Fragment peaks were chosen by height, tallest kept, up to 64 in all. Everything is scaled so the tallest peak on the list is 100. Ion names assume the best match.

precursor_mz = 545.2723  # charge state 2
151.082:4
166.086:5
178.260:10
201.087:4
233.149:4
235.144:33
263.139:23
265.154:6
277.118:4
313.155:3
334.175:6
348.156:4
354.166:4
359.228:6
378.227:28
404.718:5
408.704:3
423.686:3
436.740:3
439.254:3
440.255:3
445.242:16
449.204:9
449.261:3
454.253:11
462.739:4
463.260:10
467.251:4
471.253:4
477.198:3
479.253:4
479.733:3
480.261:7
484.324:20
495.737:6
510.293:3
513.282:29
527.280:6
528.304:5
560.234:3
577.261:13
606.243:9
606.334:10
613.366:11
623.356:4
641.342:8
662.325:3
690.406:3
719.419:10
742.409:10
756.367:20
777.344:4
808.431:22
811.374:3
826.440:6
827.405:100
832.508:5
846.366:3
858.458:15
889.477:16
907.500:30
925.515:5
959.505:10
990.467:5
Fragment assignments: 166.09 y1 | 513.28 y4 | 641.34 y5 | 756.37 y6 | 827.41 y7 | 990.47 y8 | 495.74 y8²⁺ | 263.14 b2 | 334.18 b3 | 449.20 b4 | 577.26 b5 | 811.37 b7 | 560.23 b5-NH3 | 235.14 a2
Interpretation: VYADQPHIF
Reliability: 99%
Modifications: none | Chemical formula: C52H72N12O14 | Monoisotopic mass: 1088.5291 Da | Share of listed intensity explained: 41% | Cleavages seen: 7 of 8 | Protein: (Lyso)-N-acylphosphatidylethanolamine lipase (ABHD4, Q8TB40) | Measured neutral mass: 1088.530 Da | Residues the ladder does not order: P6-H7

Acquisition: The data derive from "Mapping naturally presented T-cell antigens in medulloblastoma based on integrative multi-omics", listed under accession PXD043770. Derived from Homo sapiens. Conditions of this sample: material: brain tumor tissue; clinical group: medulloblastoma; extract: HLA class I immunoprecipitation (W6/32). Data were acquired on peptides that had not been treated with a protease. These are CID spectra acquired on Orbitrap Fusion Lumos.